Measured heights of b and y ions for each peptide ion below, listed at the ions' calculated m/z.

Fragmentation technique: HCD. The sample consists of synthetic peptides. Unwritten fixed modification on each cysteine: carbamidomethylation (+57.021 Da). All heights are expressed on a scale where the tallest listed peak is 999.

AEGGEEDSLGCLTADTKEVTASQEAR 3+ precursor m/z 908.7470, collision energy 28
1836.876; 10 <y17>
1619.823; 15 <y15>
1506.740; 60 <y14>
1505.606; 13 <b15>
1405.692; 69 <y13>
1334.655; 74 <y12>
1262.577; 395 <y24++>
1234.066; 86 <y23++>
1219.628; 122 <y11>
1218.494; 14 <b12>
1205.556; 76 <y22++>
1141.034; 349 <y21++>
1118.580; 53 <y10>
1105.410; 11 <b11>
1076.513; 458 <y20++>
1019.000; 395 <y19++>
990.485; 217 <y9>
975.483; 302 <y18++>
945.380; 15 <b10>
932.399; 17 <b18++>
918.941; 999 <y17++>
890.431; 199 <y16++>
888.358; 83 <b9>
861.442; 182 <y8>
810.415; 163 <y15++>
775.274; 39 <b8>
762.374; 326 <y7>
753.873; 249 <y14++>
703.350; 168 <y13++>
688.242; 80 <b7>
667.831; 73 <y12++>
661.326; 139 <y6>
610.318; 173 <y11++>
590.289; 113 <y5>
573.215; 72 <b6>
559.794; 60 <y10++>
503.257; 43 <y4>
444.173; 129 <b5>
375.199; 30 <y3>
315.130; 113 <b4>
258.108; 143 <b3>
246.156; 104 <y2>
201.087; 424 <b2>
175.119; 51 <y1>

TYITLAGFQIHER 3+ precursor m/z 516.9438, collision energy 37
1171.622; 117 <y10>
1070.574; 241 <y9>
957.490; 999 <y8>
886.453; 739 <y7>
829.432; 181 <y6>
682.363; 365 <y5>
554.305; 330 <y4>
535.791; 54 <y9++>
479.250; 235 <b4>
479.249; 235 <y8++>
443.730; 125 <y7++>
441.220; 380 <y3>
415.219; 90 <y6++>
378.202; 32 <b3>
304.162; 157 <y2>
265.118; 530 <b2>
175.119; 229 <y1>

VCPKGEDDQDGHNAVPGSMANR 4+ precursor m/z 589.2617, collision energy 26
935.393; 14 <y18++>
932.400; 28 <b18++>
901.372; 24 <b8>
888.884; 27 <b17++>
811.847; 683 <b15++>
786.345; 17 <b7>
762.313; 999 <b14++>
752.324; 20 <y21+++>
732.346; 819 <y7>
727.309; 47 <b21+++>
726.794; 89 <b13++>
698.980; 160 <y20+++>
669.773; 24 <b12++>
635.293; 216 <y6>
578.271; 71 <y5>
577.280; 20 <y11++>
508.544; 456 <b14+++>
491.239; 75 <y4>
485.254; 13 <b4>
484.865; 58 <b13+++>
446.851; 21 <b12+++>
366.677; 994 <y7++>
360.199; 109 <y3>
289.162; 13 <y2>
260.106; 172 <b2>
175.119; 13 <y1>

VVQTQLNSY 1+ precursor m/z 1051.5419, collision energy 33
669.393; 216 <b6>
556.309; 331 <b5>
428.250; 641 <b4>
383.156; 104 <y3>
327.203; 999 <b3>
269.113; 169 <y2>
199.144; 550 <b2>

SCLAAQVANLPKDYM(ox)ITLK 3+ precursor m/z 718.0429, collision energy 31
1422.766; 75 <y12>
1351.729; 55 <y11>
1237.686; 61 <y10>
1124.602; 330 <y9>
1028.519; 55 <b10>
953.029; 289 <y17++>
899.454; 42 <y7>
896.487; 590 <y16++>
860.969; 400 <y15++>
825.450; 136 <y14++>
784.427; 72 <y6>
761.421; 152 <y13++>
711.887; 143 <y12++>
676.368; 53 <y11++>
631.287; 24 <b6>
619.347; 18 <y10++>
562.805; 76 <y9++>
503.228; 46 <b5>
474.329; 20 <y4>
432.191; 142 <b4>
361.245; 94 <y3>
361.154; 391 <b3>
260.197; 83 <y2>
248.070; 999 <b2>
147.113; 155 <y1>

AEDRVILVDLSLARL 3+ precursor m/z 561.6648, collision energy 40
1211.663; 11 <b11>
1011.547; 463 <b9>
999.620; 27 <y9>
896.520; 85 <b8>
886.536; 127 <y8>
806.475; 11 <y14++>
797.452; 590 <b7>
787.467; 523 <y7>
741.954; 15 <y13++>
684.367; 604 <b6>
672.440; 399 <y6>
571.283; 285 <b5>
559.356; 999 <y5>
472.324; 283 <y4>
472.215; 189 <b4>
399.229; 24 <b7++>
359.240; 337 <y3>
342.687; 35 <b6++>
288.203; 45 <y2>
286.145; 9 <b5++>
236.611; 11 <b4++>
201.087; 36 <b2>
132.102; 32 <y1>

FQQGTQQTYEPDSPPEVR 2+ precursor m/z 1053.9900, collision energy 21
1703.787; 62 <y15>
1545.718; 72 <y13>
1510.645; 101 <b13>
1417.659; 112 <y12>
1289.601; 158 <y11>
1211.533; 306 <b10>
1188.553; 206 <y10>
1082.490; 103 <b9>
1025.490; 248 <y9>
919.427; 100 <b8>
916.427; 305 <y16++>
896.447; 999 <y8>
818.379; 118 <b7>
690.321; 55 <b6>
684.367; 168 <y6>
597.336; 513 <y5>
562.262; 67 <b5>
404.193; 92 <b3>
276.134; 69 <b2>
175.119; 99 <y1>

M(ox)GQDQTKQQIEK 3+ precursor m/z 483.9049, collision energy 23
874.499; 12 <y7>
805.351; 12 <b7>
773.452; 18 <y6>
677.256; 26 <b6>
651.836; 999 <y11++>
645.357; 174 <y5>
623.325; 305 <y10++>
587.780; 30 <b10++>
576.208; 24 <b5>
559.296; 568 <y9++>
531.238; 99 <b9++>
517.298; 96 <y4>
501.783; 238 <y8++>
467.208; 14 <b8++>
448.150; 70 <b4>
437.753; 211 <y7++>
389.239; 89 <y3>
387.229; 109 <y6++>
333.123; 61 <b3>
323.182; 51 <y5++>
276.155; 81 <y2>
259.153; 17 <y4++>
205.064; 82 <b2>
147.113; 151 <y1>

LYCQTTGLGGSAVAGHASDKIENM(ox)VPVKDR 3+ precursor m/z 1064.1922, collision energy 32
1546.789; 145 <y13>
1377.696; 107 <y27++>
1344.730; 237 <y11>
1313.666; 380 <y26++>
1263.142; 482 <y25++>
1212.619; 513 <y24++>
1184.108; 236 <y23++>
1127.566; 999 <y22++>
1103.551; 314 <y9>
1099.055; 337 <y21++>
1070.544; 185 <y20++>
1044.513; 106 <b21++>
1027.028; 155 <y19++>
991.510; 124 <y18++>
974.509; 193 <y8>
941.976; 175 <y17++>
906.457; 168 <y16++>
877.946; 129 <y15++>
809.417; 177 <y14++>
767.339; 127 <b6>
713.430; 164 <y6>
666.292; 111 <b5>
614.362; 887 <y5>
565.244; 148 <b4>
437.185; 548 <b3>
418.241; 119 <y3>
290.146; 123 <y2>
277.155; 428 <b2>
175.119; 713 <y1>

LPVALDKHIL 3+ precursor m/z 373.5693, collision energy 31
908.556; 215 <y8>
874.515; 42 <b8>
809.488; 816 <y7>
738.451; 369 <y6>
625.367; 433 <y5>
510.340; 377 <y4>
503.308; 159 <y9++>
454.782; 189 <y8++>
437.761; 235 <b8++>
405.248; 306 <y7++>
382.245; 999 <y3>
369.729; 107 <y6++>
310.213; 47 <b3>
245.186; 334 <y2>
211.144; 140 <b2>
132.102; 567 <y1>